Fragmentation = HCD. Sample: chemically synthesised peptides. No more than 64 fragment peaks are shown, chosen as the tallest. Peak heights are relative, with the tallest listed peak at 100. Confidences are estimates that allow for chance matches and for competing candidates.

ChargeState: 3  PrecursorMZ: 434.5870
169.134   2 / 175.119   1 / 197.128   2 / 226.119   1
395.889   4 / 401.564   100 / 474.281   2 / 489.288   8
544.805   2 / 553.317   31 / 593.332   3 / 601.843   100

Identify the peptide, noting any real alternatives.
#1 VPQYRAILWR, probability 0.99

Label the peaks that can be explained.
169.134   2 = a2 / 175.119   1 = y1 / 197.128   2 = b2 / 226.119   1 = int(PQ)
395.889   4 = unassigned / 401.564   100 = y9^3+ / 474.281   2 = y3 / 489.288   8 = y7^2+
544.805   2 = y8-NH3^2+ / 553.317   31 = y8^2+ / 593.332   3 = y9-NH3^2+ / 601.843   100 = y9^2+